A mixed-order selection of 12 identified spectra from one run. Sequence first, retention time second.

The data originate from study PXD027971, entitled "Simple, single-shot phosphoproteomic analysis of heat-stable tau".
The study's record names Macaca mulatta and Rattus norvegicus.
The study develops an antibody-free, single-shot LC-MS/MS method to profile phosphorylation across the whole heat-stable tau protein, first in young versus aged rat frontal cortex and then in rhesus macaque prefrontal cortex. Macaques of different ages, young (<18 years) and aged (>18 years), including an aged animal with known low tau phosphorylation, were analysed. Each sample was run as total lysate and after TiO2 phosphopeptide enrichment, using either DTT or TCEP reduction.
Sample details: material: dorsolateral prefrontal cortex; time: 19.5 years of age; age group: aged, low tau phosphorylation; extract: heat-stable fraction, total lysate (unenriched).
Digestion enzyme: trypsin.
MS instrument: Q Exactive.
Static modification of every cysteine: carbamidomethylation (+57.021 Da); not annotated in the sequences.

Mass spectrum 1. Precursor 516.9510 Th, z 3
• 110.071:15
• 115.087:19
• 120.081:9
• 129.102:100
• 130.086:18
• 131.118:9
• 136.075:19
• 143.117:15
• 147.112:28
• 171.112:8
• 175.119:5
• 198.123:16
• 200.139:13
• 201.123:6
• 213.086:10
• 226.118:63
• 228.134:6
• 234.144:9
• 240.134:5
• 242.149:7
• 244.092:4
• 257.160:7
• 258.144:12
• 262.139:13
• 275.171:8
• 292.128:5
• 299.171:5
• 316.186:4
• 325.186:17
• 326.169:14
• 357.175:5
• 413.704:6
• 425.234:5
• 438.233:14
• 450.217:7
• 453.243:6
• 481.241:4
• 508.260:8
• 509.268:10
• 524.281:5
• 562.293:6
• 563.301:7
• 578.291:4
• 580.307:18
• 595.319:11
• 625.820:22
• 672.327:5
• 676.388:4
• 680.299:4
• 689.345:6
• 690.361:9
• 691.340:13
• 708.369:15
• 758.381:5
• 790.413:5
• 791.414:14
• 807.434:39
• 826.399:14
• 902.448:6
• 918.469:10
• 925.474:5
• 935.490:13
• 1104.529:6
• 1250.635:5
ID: VAKPDLVHQEAVDK [99%]
Fragment matches: 147.112 y1, 262.139 y2, 689.345 y6, 826.399 y7, 413.704 y7^2, 925.474 y8, 1250.635 y11, 625.820 y11^2, 171.112 b2, 129.102 y1-H2O, 130.086 y1-NH3, 143.117 a2, 326.169 internal PDL, 562.293 internal PDLVH, 110.071 imm H
Elution time: 72.7 minutes

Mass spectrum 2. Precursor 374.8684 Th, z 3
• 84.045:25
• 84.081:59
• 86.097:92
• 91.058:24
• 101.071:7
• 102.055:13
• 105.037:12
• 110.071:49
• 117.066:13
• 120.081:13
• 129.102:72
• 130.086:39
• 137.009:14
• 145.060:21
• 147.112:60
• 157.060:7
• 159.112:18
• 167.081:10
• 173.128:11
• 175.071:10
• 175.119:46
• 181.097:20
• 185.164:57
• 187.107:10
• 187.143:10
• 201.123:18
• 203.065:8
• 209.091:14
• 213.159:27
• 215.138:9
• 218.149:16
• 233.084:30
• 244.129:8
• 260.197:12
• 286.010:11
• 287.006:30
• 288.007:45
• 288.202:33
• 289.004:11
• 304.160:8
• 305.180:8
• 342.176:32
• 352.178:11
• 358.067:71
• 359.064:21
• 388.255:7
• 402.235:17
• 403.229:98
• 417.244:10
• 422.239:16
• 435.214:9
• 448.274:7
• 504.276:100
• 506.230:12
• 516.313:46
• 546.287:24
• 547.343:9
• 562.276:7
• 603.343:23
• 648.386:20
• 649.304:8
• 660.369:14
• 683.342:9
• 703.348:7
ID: QPTLHGSPSAK [99%]
Fragment matches: 147.112 y1, 218.149 y2, 305.180 y3, 402.235 y4, 546.287 y6, 683.342 y7, 342.176 y7^2, 129.102 y1-H2O, 130.086 y1-NH3, 201.123 y2-NH3, 209.091 b2-NH3, 422.239 b4-H2O, 703.348 b7-H2O, 352.178 b7-H2O^2, 101.071 a1, 84.045 imm Q-NH3, 84.081 imm K-NH3, 86.097 imm L/I, 110.071 imm H
Elution time: 33.5 minutes

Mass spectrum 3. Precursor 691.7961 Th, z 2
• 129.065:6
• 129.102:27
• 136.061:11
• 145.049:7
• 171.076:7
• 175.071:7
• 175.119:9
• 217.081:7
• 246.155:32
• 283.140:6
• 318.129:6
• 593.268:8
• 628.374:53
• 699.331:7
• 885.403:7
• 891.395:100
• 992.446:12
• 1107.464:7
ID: SSTDTPSNTMDAR [99%]
Fragment matches: 175.119 y1, 246.155 y2, 593.268 y5, 891.395 y8, 992.446 y9, 1107.464 y10, 175.071 b2, 217.081 internal TD, 318.129 internal TDT
Elution time: 33.8 minutes

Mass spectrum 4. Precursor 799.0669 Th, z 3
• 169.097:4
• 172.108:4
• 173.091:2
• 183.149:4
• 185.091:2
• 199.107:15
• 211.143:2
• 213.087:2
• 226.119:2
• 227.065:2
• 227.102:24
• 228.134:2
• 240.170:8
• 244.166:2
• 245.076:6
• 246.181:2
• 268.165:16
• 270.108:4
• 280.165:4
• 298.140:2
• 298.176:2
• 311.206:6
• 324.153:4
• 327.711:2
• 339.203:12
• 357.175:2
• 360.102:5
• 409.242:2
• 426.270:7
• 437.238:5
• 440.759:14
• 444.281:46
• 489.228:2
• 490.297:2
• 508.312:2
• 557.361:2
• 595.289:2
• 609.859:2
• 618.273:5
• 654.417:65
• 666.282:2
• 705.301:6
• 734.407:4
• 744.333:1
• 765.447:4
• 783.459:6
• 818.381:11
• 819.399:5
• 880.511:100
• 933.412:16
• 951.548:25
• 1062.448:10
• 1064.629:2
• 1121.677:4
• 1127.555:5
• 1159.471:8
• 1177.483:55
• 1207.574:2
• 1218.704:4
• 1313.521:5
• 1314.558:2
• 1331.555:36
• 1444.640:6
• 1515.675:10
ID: KGSSEESLDEDPGLAPEPLPTVK [99%]
Fragment matches: 246.181 y2, 444.281 y4, 557.361 y5, 654.417 y6, 327.711 y6^2, 783.459 y7, 880.511 y8, 440.759 y8^2, 951.548 y9, 1064.629 y10, 1218.704 y12, 609.859 y12^2, 489.228 b5, 618.273 b6, 705.301 b7, 818.381 b8, 933.412 b9, 1062.448 b10, 1177.483 b11, 1331.555 b13, 666.282 b13^2, 1444.640 b14, 1515.675 b15, 426.270 y4-H2O, 765.447 y7-H2O, 169.097 b2-NH3, 1159.471 b11-H2O, 183.149 internal PL-CO, 185.091 internal DP-CO, 199.107 internal PT, 211.143 internal PL, 213.087 internal DP, 227.065 internal DE-H2O, 227.102 internal PE, 245.076 internal DE, 268.165 internal PGL, 270.108 internal DPG, 280.165 internal PTV-H2O, 298.140 internal APE, 298.176 internal PTV, 324.153 internal PEP, 339.203 internal PGLA, 360.102 internal DED, 409.242 internal PLPT, 437.238 internal PEPL, 508.312 internal PLPTV
Elution time: 106.7 minutes

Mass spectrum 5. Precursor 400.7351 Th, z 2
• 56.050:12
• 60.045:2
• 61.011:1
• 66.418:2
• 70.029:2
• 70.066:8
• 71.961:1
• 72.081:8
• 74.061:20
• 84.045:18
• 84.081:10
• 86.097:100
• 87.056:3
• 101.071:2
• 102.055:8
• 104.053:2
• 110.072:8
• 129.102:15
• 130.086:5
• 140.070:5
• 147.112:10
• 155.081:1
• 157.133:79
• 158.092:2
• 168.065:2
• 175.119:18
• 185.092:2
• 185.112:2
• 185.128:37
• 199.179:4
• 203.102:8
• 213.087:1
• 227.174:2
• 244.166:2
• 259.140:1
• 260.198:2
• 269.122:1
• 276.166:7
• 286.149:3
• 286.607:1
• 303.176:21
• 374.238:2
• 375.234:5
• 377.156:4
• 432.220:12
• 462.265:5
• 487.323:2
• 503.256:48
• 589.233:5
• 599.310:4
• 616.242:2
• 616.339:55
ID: ALLAEQR [99%]
Fragment matches: 175.119 y1, 303.176 y2, 432.220 y3, 503.256 y4, 616.339 y5, 185.128 b2, 158.092 y1-NH3, 286.149 y2-NH3, 599.310 y5-NH3, 157.133 a2, 199.179 internal LL-CO, 227.174 internal LL, 84.045 imm E-H2O, 86.097 imm L/I, 101.071 imm Q, 102.055 imm E
Elution time: 44.6 minutes

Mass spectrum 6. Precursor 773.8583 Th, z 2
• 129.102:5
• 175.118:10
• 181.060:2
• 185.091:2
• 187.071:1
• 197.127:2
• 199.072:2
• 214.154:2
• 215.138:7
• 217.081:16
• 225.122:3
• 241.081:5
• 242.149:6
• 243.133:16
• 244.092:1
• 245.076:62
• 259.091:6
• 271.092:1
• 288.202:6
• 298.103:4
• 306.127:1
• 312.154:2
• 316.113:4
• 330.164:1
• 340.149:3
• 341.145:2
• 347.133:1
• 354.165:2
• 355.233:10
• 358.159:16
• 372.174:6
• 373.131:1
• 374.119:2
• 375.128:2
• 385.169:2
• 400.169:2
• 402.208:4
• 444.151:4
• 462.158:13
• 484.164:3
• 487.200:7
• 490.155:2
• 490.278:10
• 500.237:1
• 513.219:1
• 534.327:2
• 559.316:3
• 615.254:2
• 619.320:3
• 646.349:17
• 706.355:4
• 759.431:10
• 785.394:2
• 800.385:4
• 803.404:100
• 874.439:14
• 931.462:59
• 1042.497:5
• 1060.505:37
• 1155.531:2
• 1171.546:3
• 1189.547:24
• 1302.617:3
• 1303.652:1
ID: DELEEGAPSEAMLR [99%]
Fragment matches: 175.118 y1, 288.202 y2, 490.278 y4, 619.320 y5, 706.355 y6, 803.404 y7, 402.208 y7^2, 874.439 y8, 931.462 y9, 1060.505 y10, 1189.547 y11, 245.076 b2, 358.159 b3, 487.200 b4, 785.394 y7-H2O, 1042.497 y10-H2O, 1171.546 y11-H2O, 340.149 b3-H2O, 217.081 a2, 330.164 a3, 185.091 internal PS, 187.071 internal EG, 215.138 internal EL-CO, 225.122 internal EL-H2O, 241.081 internal EE-H2O, 243.133 internal EL, 259.091 internal EE, 298.103 internal EEG-H2O, 316.113 internal EEG, 354.165 internal ELE-H2O, 372.174 internal ELE, 385.169 internal APSE
Elution time: 91.5 minutes

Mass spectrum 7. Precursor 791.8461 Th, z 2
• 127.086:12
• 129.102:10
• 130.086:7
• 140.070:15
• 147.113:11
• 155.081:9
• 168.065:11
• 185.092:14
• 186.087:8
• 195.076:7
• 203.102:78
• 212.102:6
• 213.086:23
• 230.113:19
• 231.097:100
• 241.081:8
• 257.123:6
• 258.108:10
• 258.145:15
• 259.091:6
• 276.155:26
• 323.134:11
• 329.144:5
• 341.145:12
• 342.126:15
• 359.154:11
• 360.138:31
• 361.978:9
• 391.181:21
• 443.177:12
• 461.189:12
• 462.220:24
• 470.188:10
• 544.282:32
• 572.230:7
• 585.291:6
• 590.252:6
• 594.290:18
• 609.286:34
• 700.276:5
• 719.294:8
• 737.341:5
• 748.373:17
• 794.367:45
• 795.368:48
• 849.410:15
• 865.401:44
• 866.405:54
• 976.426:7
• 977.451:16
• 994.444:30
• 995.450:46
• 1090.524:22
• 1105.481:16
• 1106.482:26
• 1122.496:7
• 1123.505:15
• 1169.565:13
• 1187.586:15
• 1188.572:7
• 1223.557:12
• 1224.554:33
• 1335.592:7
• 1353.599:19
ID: TEETQEAGQFADEK [99%]
Fragment matches: 147.113 y1, 276.155 y2, 391.181 y3, 462.220 y4, 609.286 y5, 737.341 y6, 794.367 y7, 865.401 y8, 994.444 y9, 1122.496 y10, 1223.557 y11, 231.097 b2, 360.138 b3, 461.189 b4, 129.102 y1-H2O, 130.086 y1-NH3, 258.145 y2-H2O, 976.426 y9-H2O, 1105.481 y10-NH3, 213.086 b2-H2O, 342.126 b3-H2O, 443.177 b4-H2O, 700.276 b6-H2O, 203.102 a2, 186.087 internal GQ, 212.102 internal TQ-H2O, 230.113 internal TQ, 241.081 internal EE-H2O, 257.123 internal AGQ, 258.108 internal QE, 259.091 internal EE, 329.144 internal QEA, 341.145 internal ETQ-H2O, 359.154 internal ETQ
Elution time: 53.5 minutes

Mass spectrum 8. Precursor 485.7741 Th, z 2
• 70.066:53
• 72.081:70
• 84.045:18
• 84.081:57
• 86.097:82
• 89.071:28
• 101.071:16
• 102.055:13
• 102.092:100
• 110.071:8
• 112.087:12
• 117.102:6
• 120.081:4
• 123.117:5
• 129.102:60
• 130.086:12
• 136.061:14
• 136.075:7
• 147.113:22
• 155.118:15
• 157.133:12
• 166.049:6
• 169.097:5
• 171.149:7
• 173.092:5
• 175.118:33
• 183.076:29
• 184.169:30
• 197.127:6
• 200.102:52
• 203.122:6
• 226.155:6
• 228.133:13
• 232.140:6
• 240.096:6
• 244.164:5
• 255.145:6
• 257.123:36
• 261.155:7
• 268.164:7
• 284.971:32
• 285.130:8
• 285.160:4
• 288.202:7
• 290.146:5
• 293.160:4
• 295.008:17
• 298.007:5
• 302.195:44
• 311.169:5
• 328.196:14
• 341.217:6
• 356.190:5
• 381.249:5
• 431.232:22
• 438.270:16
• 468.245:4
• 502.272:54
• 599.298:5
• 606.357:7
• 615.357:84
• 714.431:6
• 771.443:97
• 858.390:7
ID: AQGVLAAQGR [99%]
Fragment matches: 175.118 y1, 232.140 y2, 431.232 y4, 502.272 y5, 615.357 y6, 714.431 y7, 771.443 y8, 200.102 b2, 257.123 b3, 356.190 b4, 183.076 b2-NH3, 240.096 b3-NH3, 328.196 a4, 341.217 internal GVLA, 72.081 imm V, 84.045 imm Q-NH3, 86.097 imm L/I, 101.071 imm Q, 112.087 imm R-NH3
Elution time: 38.4 minutes

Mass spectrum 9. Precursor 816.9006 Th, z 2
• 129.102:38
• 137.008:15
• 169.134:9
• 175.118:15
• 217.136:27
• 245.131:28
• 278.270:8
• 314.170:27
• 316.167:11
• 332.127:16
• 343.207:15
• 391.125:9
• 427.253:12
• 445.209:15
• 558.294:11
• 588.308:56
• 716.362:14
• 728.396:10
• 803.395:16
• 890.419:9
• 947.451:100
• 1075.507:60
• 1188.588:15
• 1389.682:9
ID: IMAELQGSSGAPQTSR [99%]
Fragment matches: 175.118 y1, 588.308 y5, 716.362 y7, 803.395 y8, 890.419 y9, 947.451 y10, 1075.507 y11, 1188.588 y12, 245.131 b2, 316.167 b3, 445.209 b4, 558.294 b5, 217.136 a2, 314.170 internal AEL, 332.127 internal MAE
Elution time: 64.6 minutes

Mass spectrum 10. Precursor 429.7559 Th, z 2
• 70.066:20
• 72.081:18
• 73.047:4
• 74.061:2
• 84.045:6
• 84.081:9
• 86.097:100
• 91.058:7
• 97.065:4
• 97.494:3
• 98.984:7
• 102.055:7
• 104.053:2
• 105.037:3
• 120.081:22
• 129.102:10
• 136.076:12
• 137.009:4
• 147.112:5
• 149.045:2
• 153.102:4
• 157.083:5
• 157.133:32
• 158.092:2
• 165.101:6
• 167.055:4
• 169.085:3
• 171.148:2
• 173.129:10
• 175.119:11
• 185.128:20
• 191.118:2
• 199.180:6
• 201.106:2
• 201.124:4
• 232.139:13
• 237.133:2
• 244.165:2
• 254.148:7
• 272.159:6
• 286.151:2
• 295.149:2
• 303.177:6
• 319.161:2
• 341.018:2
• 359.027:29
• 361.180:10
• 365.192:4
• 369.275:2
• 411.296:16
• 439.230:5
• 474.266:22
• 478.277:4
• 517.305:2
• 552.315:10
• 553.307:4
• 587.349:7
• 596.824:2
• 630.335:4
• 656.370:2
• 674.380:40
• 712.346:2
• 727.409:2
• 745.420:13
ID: LASLLEGR [99%]
Fragment matches: 175.119 y1, 232.139 y2, 361.180 y3, 474.266 y4, 587.349 y5, 674.380 y6, 745.420 y7, 185.128 b2, 272.159 b3, 158.092 y1-NH3, 656.370 y6-H2O, 727.409 y7-H2O, 254.148 b3-H2O, 157.133 a2, 244.165 a3, 173.129 internal SL-CO, 201.124 internal SL, 84.045 imm E-H2O, 86.097 imm L/I, 102.055 imm E
Elution time: 79.0 minutes

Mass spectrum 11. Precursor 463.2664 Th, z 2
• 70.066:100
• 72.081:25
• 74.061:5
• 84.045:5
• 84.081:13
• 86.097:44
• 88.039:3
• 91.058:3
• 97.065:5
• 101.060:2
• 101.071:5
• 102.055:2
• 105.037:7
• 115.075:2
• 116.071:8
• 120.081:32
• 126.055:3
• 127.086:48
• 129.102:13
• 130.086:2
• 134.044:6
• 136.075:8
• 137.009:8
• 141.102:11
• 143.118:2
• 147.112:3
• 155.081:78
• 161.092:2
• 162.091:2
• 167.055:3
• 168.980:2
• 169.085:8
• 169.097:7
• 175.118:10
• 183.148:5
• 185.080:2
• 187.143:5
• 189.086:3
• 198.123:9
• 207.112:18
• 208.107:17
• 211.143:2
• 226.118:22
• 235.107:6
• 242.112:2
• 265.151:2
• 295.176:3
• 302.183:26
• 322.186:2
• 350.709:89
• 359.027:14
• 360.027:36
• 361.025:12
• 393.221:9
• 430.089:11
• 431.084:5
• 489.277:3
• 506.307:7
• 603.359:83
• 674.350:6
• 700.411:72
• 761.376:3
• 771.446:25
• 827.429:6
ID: GPAPPLAFR [99%]
Fragment matches: 175.118 y1, 322.186 y2, 393.221 y3, 506.307 y4, 603.359 y5, 302.183 y5^2, 700.411 y6, 350.709 y6^2, 771.446 y7, 155.081 b2, 226.118 b3, 489.277 y4-NH3, 208.107 b3-H2O, 127.086 a2, 198.123 a3, 141.102 internal PA-CO, 169.097 internal PA, 183.148 internal PL-CO, 211.143 internal PL, 70.066 imm P, 86.097 imm L/I, 120.081 imm F
Elution time: 89.1 minutes

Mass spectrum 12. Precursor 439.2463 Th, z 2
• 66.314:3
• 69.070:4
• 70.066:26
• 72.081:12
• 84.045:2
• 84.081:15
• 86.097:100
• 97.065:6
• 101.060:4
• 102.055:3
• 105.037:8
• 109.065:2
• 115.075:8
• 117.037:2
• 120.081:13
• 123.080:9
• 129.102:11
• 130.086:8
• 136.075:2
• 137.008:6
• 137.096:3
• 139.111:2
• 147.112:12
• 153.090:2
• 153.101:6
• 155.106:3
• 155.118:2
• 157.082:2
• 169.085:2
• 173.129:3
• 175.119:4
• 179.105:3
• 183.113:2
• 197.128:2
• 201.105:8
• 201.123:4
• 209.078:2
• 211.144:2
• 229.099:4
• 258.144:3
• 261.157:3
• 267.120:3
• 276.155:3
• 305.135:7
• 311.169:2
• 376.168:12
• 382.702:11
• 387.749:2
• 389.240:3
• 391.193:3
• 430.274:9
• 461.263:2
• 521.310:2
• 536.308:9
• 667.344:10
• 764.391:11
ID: IPMFLEK [99%]
Fragment matches: 147.112 y1, 276.155 y2, 389.240 y3, 536.308 y4, 667.344 y5, 764.391 y6, 382.702 y6^2, 211.144 b2, 129.102 y1-H2O, 130.086 y1-NH3, 258.144 y2-H2O, 201.105 internal PM-CO, 229.099 internal PM, 261.157 internal FL, 376.168 internal PMF, 70.066 imm P, 84.045 imm E-H2O, 84.081 imm K-NH3, 86.097 imm L/I, 102.055 imm E, 120.081 imm F
Elution time: 109.3 minutes